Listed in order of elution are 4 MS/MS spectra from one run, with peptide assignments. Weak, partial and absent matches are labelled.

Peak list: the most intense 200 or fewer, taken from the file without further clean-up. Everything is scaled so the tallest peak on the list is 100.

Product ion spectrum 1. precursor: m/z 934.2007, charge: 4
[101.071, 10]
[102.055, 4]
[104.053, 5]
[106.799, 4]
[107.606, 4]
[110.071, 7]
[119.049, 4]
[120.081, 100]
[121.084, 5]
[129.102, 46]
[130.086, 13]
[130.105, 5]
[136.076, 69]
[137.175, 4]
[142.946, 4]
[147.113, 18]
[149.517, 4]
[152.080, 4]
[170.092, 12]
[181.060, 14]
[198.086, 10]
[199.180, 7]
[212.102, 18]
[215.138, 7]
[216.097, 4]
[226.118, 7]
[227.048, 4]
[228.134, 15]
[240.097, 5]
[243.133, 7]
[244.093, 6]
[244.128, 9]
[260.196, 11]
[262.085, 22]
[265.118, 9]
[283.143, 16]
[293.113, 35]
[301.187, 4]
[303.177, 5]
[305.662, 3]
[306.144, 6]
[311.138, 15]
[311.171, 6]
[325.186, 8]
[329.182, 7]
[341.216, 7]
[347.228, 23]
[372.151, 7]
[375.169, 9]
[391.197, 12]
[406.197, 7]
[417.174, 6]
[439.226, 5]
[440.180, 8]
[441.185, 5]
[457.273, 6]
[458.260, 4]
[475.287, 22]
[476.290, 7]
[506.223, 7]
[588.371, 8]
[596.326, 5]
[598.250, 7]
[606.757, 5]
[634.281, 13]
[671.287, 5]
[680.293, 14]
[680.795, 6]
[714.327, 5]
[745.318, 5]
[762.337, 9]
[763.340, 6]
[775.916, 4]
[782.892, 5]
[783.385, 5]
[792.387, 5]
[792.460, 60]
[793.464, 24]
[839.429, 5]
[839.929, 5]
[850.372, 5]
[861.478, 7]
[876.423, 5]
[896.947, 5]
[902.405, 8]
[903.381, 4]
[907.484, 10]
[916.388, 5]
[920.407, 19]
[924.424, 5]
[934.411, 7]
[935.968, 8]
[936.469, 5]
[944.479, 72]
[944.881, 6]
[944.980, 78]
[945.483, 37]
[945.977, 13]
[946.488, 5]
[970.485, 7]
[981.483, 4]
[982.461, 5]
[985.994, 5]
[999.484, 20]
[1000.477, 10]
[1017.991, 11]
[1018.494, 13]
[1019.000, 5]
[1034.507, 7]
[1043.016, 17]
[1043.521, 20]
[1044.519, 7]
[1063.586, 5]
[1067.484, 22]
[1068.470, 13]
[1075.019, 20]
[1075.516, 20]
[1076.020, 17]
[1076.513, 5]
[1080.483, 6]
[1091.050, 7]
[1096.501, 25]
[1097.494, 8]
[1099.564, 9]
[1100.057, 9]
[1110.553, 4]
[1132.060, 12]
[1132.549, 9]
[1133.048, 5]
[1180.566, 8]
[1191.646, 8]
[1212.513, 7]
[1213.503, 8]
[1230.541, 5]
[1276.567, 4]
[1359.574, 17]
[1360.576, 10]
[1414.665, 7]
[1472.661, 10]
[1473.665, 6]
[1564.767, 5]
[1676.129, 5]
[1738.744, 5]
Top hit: FN[Deamidated]KDQQSAFYEILNM[Oxidation]PNLNEEQRN[Deamidated]GFIQSLK, strong
Mods: deamidation on N2, oxidation on M15 and deamidation on N24; Bond coverage: 21 of 30; Protein match: Immunoglobulin G-binding protein A (spa, P38507); Position in protein: 100-130; Protein's organism: Staphylococcus aureus
Peak annotations: 101.071 is immonium Q, 102.055 is immonium E, 104.053 is immonium M, 120.081 is immonium F, 121.084 is immonium F 13C, 129.102 is y1-H2O, 130.086 is y1-NH3, 130.105 is y1-H2O 13C, 136.076 is immonium Y, 147.113 is y1, 198.086 is int QS-H2O, 212.102 is int PN, 215.138 is int EI-CO, 216.097 is int QS, 228.134 is int LN, 243.133 is int EI, 244.093 is int DQ, 244.128 is int N[Deamidated]K, 260.196 is y2, 262.085 is int NM[Oxidation], 265.118 is int YE-CO, 283.143 is int FY-CO, 293.113 is int YE, 306.144 is int SAF, 311.138 is int FY, 311.171 is int IQS-H2O, 325.186 is int PNL, 329.182 is int IQS, 341.216 is int ILN, 347.228 is y3, 372.151 is int DQQ, 375.169 is int LNM[Oxidation], 391.197 is b3, 406.197 is int YEI, 439.226 is int PNLN, 440.180 is int FYE, 441.185 is int FYE 13C, 457.273 is y4-H2O, 458.260 is y4-NH3, 475.287 is y4, 476.290 is y4 13C, 506.223 is b4, 588.371 is y5, 596.326 is y10²⁺, 634.281 is b5, 671.287 is b11-H2O²⁺, 680.293 is b11²⁺, 680.795 is b11²⁺ 13C, 745.318 is b6-NH3, 762.337 is b6, 763.340 is b6 13C, 792.460 is y7, 793.464 is y7 13C, 902.405 is b8-H2O, 903.381 is b8-NH3, 907.484 is y8, 920.407 is b8, 935.968 is y16-NH3²⁺, 936.469 is y16-NH3²⁺ 13C, 944.479 is y16²⁺, 944.980 is y16²⁺ 13C, 945.483 is y16²⁺ 13C2, 945.977 is y16²⁺ 13C3, 985.994 is y17-CH4SO²⁺, 1017.991 is y17²⁺, 1018.494 is y17²⁺ 13C, 1019.000 is y17²⁺ 13C2, 1043.016 is y18-CH4SO²⁺, 1043.521 is y18-CH4SO²⁺ 13C, 1063.586 is y9, 1067.484 is b9, 1075.019 is y18²⁺, 1075.516 is y18²⁺ 13C, 1076.020 is y18²⁺ 13C2, 1076.513 is y18²⁺ 13C3, 1191.646 is y10, 1213.503 is b10-NH3, 1230.541 is b10, 1359.574 is b11, 1360.576 is b11 13C, 1472.661 is b12, 1473.665 is b12 13C

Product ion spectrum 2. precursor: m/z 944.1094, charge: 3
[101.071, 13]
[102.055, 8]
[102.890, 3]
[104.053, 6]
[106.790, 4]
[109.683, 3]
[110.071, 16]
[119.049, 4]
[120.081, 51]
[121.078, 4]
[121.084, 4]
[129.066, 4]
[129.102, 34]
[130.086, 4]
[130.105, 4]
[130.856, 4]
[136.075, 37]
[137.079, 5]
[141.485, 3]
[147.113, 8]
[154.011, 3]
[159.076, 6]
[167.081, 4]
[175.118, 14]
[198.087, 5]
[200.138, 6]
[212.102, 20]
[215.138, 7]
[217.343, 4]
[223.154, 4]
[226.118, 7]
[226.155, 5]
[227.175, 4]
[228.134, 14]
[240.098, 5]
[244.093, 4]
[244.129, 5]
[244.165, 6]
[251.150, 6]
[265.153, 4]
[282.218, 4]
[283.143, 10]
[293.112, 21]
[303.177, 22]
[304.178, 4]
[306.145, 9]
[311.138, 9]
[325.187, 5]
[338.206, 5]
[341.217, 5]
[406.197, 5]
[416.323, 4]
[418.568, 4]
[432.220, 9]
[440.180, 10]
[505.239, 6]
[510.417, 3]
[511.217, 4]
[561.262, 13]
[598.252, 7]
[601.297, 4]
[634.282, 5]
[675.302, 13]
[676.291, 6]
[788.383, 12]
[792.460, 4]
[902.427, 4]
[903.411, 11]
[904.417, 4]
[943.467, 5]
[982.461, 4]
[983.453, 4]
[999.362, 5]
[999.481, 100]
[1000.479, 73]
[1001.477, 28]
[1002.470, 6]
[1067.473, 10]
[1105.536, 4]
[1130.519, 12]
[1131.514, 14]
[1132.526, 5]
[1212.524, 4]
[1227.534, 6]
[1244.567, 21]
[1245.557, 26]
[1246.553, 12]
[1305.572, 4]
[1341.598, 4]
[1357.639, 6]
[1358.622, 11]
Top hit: FNKDQ[Deamidated]QSAFYEILNMPNLNEEQR picked at isotope +1, strong
Mods: deamidation on Q5; Bond coverage: 14 of 22; Protein match: Immunoglobulin G-binding protein A (spa, P38507); Position in protein: 100-122; Protein's organism: Staphylococcus aureus
Peak annotations: 101.071 is immonium Q, 102.055 is immonium E, 104.053 is immonium M, 120.081 is immonium F, 121.084 is immonium F 13C, 136.075 is immonium Y, 137.079 is immonium Y 13C, 159.076 is int SA, 175.118 is y1, 200.138 is int LN-CO, 212.102 is int PN, 227.175 is int IL, 228.134 is int LN, 244.093 is int NE, 244.129 is int KD, 283.143 is int FY-CO, 293.112 is int YE, 303.177 is y2, 304.178 is y2 13C, 306.145 is int SAF, 311.138 is int FY, 325.187 is int PNL, 341.217 is int ILN, 406.197 is int YEI, 432.220 is y3, 440.180 is int FYE, 505.239 is b4, 511.217 is int AFYE, 561.262 is y4, 634.282 is b5, 675.302 is y5, 788.383 is y6, 902.427 is y7, 982.461 is y8-NH3, 999.481 is y8, 1000.479 is y8 13C, 1001.477 is y8 13C2, 1067.473 is b9, 1130.519 is y9, 1131.514 is y9 13C, 1132.526 is y9 13C2, 1212.524 is b10-H2O, 1227.534 is y10-NH3, 1244.567 is y10, 1357.639 is y11

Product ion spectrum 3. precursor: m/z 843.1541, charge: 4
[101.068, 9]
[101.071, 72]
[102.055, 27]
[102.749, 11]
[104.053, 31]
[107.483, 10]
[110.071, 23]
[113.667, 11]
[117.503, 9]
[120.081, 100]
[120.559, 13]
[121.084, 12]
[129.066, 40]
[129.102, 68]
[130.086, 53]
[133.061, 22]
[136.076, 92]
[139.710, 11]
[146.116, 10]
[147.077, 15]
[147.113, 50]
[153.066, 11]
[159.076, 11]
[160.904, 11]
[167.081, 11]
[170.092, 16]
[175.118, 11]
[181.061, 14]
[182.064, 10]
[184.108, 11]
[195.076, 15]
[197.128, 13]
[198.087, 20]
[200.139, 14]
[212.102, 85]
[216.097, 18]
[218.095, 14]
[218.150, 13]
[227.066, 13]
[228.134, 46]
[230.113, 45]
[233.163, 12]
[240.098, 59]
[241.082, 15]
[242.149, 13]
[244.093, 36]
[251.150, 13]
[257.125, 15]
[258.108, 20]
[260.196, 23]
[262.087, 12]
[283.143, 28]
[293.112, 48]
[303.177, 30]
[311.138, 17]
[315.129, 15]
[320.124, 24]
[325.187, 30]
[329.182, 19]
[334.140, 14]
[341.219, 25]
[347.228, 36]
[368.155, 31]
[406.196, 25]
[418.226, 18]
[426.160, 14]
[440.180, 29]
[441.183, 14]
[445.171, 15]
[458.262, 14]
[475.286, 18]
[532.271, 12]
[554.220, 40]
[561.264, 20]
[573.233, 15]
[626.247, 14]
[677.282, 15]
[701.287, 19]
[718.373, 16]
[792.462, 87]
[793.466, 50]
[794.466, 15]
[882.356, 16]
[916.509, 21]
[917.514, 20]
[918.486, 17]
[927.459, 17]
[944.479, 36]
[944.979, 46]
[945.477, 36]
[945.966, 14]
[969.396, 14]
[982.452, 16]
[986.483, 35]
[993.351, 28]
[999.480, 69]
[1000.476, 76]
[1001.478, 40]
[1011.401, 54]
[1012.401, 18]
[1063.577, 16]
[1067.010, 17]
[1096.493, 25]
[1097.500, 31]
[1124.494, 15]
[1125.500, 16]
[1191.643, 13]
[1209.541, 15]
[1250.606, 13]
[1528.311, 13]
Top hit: EQQN[Deamidated]AFYEILNMPNLNEEQRN[Deamidated]GFIQSLK, strong
Mods: deamidation on N4 and deamidation on N21; Bond coverage: 13 of 27; Protein match: Immunoglobulin G-binding protein A (spa, P38507); Position in protein: 161-188; Protein's organism: Staphylococcus aureus
Peak annotations: 101.071 is immonium Q, 102.055 is a1, 104.053 is immonium M, 120.081 is immonium F, 121.084 is immonium F 13C, 129.102 is y1-H2O, 130.086 is y1-NH3, 136.076 is immonium Y, 147.113 is y1, 230.113 is a2, 240.098 is b2-H2O, 241.082 is b2-NH3, 258.108 is b2, 260.196 is y2, 315.129 is int QN[Deamidated]A, 320.124 is int N[Deamidated]GF, 325.187 is int PNL, 329.182 is int IQS, 334.140 is int N[Deamidated]AF, 341.219 is int ILN, 347.228 is y3, 368.155 is b3-H2O, 406.196 is int YEI, 440.180 is int FYE, 441.183 is int FYE 13C, 458.262 is y4-NH3, 475.286 is y4, 554.220 is b5-H2O, 701.287 is b6-H2O, 792.462 is y7, 793.466 is y7 13C, 794.466 is y7 13C2, 882.356 is b7, 944.479 is y16²⁺, 944.979 is y16²⁺ 13C, 945.477 is y16²⁺ 13C2, 1011.401 is b8, 1012.401 is b8 13C, 1063.577 is y9, 1067.010 is y18²⁺, 1096.493 is a9, 1097.500 is a9 13C, 1124.494 is b9, 1125.500 is b9 13C, 1191.643 is y10

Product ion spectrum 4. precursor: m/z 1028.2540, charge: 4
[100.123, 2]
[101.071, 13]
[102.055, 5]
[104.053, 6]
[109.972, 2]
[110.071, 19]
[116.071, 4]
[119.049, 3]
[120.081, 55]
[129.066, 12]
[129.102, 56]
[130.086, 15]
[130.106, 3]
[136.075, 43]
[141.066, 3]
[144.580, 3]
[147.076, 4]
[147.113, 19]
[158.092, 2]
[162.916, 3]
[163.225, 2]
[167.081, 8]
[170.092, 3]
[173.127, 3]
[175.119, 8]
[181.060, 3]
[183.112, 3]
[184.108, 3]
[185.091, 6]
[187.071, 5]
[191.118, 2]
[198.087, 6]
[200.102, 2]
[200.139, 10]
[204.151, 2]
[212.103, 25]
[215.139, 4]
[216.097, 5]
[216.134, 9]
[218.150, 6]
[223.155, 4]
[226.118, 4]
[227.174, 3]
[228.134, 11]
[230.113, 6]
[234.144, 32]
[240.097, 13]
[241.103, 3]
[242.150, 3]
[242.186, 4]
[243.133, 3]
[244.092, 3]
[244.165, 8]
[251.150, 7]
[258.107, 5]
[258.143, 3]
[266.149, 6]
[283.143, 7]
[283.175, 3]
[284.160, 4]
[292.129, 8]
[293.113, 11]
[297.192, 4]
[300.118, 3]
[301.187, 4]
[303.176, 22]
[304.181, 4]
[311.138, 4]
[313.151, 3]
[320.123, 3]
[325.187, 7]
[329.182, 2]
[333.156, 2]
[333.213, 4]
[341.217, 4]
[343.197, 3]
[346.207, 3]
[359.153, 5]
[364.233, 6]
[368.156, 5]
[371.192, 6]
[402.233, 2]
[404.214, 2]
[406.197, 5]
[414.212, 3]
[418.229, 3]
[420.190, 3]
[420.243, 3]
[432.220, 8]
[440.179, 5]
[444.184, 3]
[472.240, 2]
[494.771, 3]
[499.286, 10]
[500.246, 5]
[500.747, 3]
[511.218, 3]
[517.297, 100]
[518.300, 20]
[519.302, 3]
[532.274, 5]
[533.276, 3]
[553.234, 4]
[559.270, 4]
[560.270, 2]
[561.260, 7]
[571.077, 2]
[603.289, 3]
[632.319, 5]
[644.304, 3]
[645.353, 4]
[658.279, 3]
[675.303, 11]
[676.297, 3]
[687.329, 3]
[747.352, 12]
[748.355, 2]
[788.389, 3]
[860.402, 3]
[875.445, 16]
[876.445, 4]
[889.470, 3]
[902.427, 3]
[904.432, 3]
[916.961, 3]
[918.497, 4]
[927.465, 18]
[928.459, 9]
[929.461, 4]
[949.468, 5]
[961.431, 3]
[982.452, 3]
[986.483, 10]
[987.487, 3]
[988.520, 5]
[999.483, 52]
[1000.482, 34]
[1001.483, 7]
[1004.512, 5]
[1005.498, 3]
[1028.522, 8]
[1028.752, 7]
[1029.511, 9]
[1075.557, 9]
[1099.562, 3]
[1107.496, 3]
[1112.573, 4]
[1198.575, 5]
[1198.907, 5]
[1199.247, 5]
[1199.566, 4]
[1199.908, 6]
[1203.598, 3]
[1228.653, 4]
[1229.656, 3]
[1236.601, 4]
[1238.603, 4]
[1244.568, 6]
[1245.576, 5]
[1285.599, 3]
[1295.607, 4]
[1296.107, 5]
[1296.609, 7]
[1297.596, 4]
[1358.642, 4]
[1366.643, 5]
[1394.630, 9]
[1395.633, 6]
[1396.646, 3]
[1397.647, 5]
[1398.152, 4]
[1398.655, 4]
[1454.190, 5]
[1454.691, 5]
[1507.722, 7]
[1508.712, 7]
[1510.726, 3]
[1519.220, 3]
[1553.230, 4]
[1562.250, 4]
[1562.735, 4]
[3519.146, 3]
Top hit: EQQNAFYEILHLPNLTEEQRNGFIQSLKDDPSVSK plus a sodium ion in place of a proton (+21.982 Da), site not determined, weak
Peak annotations: 101.071 is immonium Q, 102.055 is a1, 110.071 is immonium H, 120.081 is immonium F, 129.102 is y1-H2O, 130.086 is y1-NH3, 130.106 is y1-H2O 13C, 136.075 is immonium Y, 147.113 is y1, 167.081 is int PS-H2O, 184.108 is int PN-CO, 185.091 is int PS, 198.087 is int QS-H2O, 200.139 is int NL-CO, 212.103 is int PN, 215.139 is int LT, 216.097 is int QS, 216.134 is y2-H2O, 223.155 is int LH-CO, 227.174 is int IL, 228.134 is int NL, 230.113 is a2, 234.144 is y2, 240.097 is b2-H2O, 241.103 is b2-H2O 13C, 242.150 is int IQ, 242.186 is int LK, 243.133 is int EI, 251.150 is int LH, 258.107 is b2, 266.149 is int PSV-H2O, 283.143 is int FY-CO, 284.160 is int PSV, 293.113 is int YE, 300.118 is int DPS, 311.138 is int FY, 325.187 is int LPN, 329.182 is int NLT, 333.156 is int NAF, 333.213 is y3, 359.153 is int KDD, 364.233 is int ILH, 368.156 is b3-H2O, 371.192 is int PSVS, 402.233 is y4-H2O, 406.197 is int YEI, 420.243 is y4, 432.220 is int NGFI, 440.179 is int FYE, 472.240 is int LKDD, 494.771 is y9²⁺, 499.286 is y5-H2O, 511.218 is int AFYE, 517.297 is y5, 518.300 is y5 13C, 519.302 is y5 13C2, 553.234 is b5-H2O, 632.319 is y6, 687.329 is b11²⁺, 747.352 is y7, 748.355 is y7 13C, 875.445 is y8, 876.445 is y8 13C, 988.520 is y9, 1075.557 is y10, 1198.575 is b30³⁺, 1198.907 is b30³⁺ 13C, 1199.247 is b30³⁺ 13C2, 1203.598 is y11, 1236.601 is b10, 1238.603 is b20²⁺, 1295.607 is b21²⁺, 1296.107 is b21²⁺ 13C, 1296.609 is b21²⁺ 13C2, 1397.647 is b23²⁺, 1398.152 is b23²⁺ 13C, 1398.655 is b23²⁺ 13C2, 1454.190 is b24²⁺, 1454.691 is b24²⁺ 13C, 1553.230 is b26-NH3²⁺

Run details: Origin (species): Mus musculus. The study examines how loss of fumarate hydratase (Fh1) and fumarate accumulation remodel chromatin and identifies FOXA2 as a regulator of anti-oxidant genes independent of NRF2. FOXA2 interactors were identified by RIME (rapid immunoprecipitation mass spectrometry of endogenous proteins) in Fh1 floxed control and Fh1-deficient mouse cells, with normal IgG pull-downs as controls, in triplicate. The protease used was trypsin. These are HCD spectra acquired on Q Exactive HF.